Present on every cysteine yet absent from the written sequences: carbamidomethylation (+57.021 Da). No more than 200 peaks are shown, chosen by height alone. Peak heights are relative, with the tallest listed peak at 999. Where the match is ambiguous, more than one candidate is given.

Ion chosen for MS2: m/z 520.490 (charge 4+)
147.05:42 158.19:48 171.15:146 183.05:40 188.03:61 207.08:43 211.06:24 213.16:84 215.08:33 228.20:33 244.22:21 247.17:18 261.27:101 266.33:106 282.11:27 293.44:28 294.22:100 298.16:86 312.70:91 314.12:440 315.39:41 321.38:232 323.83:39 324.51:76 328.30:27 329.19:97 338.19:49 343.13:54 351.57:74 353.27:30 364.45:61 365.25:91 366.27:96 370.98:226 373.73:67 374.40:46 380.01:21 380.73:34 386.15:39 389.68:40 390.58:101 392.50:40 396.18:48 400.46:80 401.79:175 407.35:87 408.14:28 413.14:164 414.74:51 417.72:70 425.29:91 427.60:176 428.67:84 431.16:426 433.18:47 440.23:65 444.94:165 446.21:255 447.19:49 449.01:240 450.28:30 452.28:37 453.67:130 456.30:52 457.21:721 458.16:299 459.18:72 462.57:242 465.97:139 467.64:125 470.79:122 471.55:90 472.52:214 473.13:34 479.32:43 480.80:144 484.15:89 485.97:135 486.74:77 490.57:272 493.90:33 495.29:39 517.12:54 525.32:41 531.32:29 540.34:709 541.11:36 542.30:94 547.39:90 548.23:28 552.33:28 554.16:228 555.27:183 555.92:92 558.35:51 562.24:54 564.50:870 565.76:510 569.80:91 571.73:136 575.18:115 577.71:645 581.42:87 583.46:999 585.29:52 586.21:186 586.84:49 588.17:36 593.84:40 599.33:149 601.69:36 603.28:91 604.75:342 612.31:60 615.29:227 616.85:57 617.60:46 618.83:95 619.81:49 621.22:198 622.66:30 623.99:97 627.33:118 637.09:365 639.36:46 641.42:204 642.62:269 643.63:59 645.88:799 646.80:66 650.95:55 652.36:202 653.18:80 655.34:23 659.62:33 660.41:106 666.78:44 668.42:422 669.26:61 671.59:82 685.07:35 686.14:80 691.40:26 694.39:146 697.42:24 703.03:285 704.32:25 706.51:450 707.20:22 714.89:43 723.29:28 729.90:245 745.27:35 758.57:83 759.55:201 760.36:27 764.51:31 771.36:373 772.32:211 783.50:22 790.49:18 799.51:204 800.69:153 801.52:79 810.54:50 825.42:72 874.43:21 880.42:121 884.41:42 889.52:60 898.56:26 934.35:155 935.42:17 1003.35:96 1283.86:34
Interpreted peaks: 583.46 y15^3+ or b10^2+, 564.50 y10^2+, 645.88 y11^2+, 457.21 y8^2+, 540.34 y14^3+, 314.12 b3-H2O, 431.16 y11^3+ or y4-H2O, 771.36 b7-H2O, 772.32 b7-H2O 13C, 799.51 y7, 586.21 y5, 934.35 b8-H2O, 599.33 b5-H2O, 147.05 y1, 935.42 b8-H2O 13C
Candidate sequences:
1. EAMERGDYTLNNVHACAK - 98%
Calculated monoisotopic mass: 2077.9310 Da; Explained intensity: 28%; Protein: Complement component C8 beta chain (C8B, P07358); Protein positions: 363-380; Organism: Homo sapiens; Residues the ladder does not order: E1-E4, R5-D7, T9-L10, N12-V13, H14-A17

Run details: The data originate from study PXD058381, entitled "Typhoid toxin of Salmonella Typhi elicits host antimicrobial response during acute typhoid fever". This sample is of Homo sapiens origin. Recorded for this sample: material: blood plasma, immunodepleted of 14 abundant proteins. Cleavage enzyme: trypsin. Instrument: LTQ Orbitrap Elite (fragmentation by CID). Fragments were measured at unit resolution, so match them within 0.5 m/z.